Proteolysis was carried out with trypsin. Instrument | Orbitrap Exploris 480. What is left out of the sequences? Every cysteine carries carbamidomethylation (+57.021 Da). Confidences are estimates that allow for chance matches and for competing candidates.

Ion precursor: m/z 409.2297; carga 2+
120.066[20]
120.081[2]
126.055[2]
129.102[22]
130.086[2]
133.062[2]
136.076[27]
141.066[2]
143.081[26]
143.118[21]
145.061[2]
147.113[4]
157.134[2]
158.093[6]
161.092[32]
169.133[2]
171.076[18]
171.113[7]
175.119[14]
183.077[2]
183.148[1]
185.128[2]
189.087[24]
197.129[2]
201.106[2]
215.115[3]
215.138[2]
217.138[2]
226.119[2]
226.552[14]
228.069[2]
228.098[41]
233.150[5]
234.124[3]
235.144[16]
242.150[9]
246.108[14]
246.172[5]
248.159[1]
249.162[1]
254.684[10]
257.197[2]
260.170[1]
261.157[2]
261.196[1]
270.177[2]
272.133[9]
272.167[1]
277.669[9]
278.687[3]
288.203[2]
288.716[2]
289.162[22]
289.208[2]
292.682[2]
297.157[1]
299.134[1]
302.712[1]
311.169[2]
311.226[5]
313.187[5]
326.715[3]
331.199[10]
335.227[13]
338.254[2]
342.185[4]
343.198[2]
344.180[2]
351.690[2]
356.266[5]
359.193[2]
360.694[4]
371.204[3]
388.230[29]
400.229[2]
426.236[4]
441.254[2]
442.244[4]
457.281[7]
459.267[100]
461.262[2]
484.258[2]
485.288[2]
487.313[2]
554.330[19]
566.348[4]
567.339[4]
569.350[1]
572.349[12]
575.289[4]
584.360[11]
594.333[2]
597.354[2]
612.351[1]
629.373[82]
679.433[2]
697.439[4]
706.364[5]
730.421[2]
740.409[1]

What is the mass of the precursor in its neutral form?
816.445 Da; that is (m/z − 1.00728) times 2.

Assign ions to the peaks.
int GI-CO at 143.118, int IA-CO at 157.134, y1-NH3 at 158.093, a2 at 161.092, b2-H2O at 171.076, int GI at 171.113, y1 at 175.119, int IA at 185.128, b2 at 189.087, y2-NH3 at 215.115, b3-H2O at 228.098, int GIA at 242.150, b3 at 246.108, y3-NH3 at 272.133, y3 at 289.162, a4 at 331.199, int TGIA at 343.198, b4 at 359.193, y4-NH3 at 371.204, y4 at 388.230, prec-H2O²⁺ at 400.229, y5-NH3 at 442.244, y5 at 459.267, y6 at 572.349, y7-NH3 at 612.351, y7 at 629.373, y8 at 730.421

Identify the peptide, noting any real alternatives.
* STGIAVGGR (confidence 0.99)